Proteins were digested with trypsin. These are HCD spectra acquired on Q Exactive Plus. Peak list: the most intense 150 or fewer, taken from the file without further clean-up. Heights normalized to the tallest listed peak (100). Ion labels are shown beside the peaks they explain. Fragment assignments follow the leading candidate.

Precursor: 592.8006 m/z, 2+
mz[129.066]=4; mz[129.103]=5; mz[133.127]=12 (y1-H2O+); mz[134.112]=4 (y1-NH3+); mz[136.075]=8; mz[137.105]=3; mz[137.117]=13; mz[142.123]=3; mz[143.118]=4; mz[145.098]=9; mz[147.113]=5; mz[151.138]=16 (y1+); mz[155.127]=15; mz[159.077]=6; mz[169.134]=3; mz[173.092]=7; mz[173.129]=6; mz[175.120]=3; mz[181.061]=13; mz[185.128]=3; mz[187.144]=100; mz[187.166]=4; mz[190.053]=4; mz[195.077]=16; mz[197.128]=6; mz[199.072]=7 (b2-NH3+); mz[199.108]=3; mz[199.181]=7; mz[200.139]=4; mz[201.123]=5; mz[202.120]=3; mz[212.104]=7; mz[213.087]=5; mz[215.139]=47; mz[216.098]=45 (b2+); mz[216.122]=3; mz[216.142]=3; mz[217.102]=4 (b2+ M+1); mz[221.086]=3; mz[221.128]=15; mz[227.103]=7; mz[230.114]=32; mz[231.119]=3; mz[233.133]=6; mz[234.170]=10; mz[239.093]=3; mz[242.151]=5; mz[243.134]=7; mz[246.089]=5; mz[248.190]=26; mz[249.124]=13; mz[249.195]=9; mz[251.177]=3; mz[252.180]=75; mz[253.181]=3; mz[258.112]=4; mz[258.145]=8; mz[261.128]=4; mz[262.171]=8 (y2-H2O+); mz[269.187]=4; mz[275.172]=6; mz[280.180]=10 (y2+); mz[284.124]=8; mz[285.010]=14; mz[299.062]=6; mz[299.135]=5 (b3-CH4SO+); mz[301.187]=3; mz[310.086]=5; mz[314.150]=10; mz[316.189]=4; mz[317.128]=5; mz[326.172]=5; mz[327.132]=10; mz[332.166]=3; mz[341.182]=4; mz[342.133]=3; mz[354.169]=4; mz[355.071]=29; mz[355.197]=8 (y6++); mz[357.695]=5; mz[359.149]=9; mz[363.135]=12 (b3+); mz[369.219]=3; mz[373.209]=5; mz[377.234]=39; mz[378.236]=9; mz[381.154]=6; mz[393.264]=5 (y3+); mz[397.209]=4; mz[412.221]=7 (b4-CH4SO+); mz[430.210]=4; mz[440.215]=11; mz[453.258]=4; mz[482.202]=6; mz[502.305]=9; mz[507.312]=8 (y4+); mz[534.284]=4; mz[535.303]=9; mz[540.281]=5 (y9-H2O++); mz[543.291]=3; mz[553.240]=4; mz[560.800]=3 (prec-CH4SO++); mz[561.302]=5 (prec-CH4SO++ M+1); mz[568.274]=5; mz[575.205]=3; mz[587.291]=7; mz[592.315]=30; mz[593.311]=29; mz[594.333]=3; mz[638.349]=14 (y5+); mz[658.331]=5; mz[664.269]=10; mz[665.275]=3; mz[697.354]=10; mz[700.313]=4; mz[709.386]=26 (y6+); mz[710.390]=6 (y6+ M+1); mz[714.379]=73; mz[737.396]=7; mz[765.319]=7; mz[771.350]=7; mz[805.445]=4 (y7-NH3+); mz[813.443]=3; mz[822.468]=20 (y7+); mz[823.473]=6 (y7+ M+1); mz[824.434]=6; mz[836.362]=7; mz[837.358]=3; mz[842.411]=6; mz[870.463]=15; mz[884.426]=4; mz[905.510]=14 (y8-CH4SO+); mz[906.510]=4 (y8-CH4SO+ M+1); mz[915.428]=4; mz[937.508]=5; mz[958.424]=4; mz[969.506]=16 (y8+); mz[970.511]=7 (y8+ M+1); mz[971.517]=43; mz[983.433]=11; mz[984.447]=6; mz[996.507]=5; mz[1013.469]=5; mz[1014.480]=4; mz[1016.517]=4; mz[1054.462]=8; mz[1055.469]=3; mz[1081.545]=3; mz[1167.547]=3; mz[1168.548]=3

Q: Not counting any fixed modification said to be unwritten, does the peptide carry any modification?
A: Yes, as follows: oxidation on M3 and a SILAC label on K10.

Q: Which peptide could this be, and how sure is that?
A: SQM[Oxidation]LAMNIEK[Label:2H(4)]
Reliability: secure, 99%

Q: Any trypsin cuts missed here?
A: None present.

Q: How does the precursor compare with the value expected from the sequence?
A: Taking 592.8012 as the calculated m/z, the error equals -1.0 ppm.

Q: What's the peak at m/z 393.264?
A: m/z 393.264 represents y3+, namely the last 3 residues (IEK), charge 1+.

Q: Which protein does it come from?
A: Eukaryotic translation initiation factor 3 subunit E (EIF3E, P60228), residues 415 to 424.